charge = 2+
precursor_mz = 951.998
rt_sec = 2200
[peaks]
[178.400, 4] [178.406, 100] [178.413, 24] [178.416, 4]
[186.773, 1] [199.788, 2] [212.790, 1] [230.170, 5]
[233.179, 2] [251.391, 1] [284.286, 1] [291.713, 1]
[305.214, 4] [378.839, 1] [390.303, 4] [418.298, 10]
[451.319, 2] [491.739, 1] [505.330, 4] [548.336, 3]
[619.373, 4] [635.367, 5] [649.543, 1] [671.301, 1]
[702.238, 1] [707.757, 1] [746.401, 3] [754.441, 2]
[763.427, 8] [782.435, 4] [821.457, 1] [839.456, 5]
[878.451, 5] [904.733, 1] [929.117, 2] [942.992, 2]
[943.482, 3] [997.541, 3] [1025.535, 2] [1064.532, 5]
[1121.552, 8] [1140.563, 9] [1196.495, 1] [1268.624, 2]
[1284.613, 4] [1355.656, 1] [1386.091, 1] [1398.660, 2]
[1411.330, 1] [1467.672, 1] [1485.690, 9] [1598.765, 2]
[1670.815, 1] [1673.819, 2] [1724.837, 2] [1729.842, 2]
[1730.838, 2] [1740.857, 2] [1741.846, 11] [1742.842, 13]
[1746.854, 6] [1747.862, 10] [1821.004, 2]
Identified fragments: y1 at 451.319, y2 at 548.336, y3 at 635.367, y4 at 763.427, y5 at 878.451, y6 at 1064.532, y7 at 1121.552, y8 at 1284.613, y9 at 1398.660, y10 at 1485.690, b1 at 418.298, b2 at 505.330, b3 at 619.373, b4 at 782.435, b5 at 839.456, b6 at 1025.535, b7 at 1140.563, b8 at 1268.624, b9 at 1355.656, y4-NH3 at 746.401, y10-H2O at 1467.672, a1 at 390.303, a4 at 754.441, a6 at 997.541, precursor-H2O(2+) at 942.992, precursor-NH3(2+) at 943.482, tag ion at 305.214
Putative peptide: (+304.21)-ISNYGWDQSD(-18.01)K(+304.21)
Confidence in the match: probable, 90%
Runners-up: none in contention
Mods: a TMTpro tag on the N-terminus, dehydration on D10 and a TMTpro tag on K11; Calculated monoisotopic mass: 1901.9769 Da; Intensity explained: 35%; Backbone bonds with an ion: 10 of 10; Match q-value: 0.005; Source protein: Calcyclin-binding protein (CACYBP, Q9HB71); Observed mass: 1901.981 Da; Residues whose order the peaks leave open: none

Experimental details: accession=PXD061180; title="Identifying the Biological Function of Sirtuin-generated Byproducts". The sample analysed here came from Homo sapiens. Recorded for this sample: strain: HCT116; material: cell lysate; extract: soluble fraction after 48-58 °C heat gradient; multiplexed treatments: water control, O-acetyl-ADP-ribose, ADP-ribose, nicotinamide, NAD, AMP (1 mM each). Peptides were produced with trypsin as the protease. Instrument used: Orbitrap Fusion Lumos. Fragmentation used: HCD.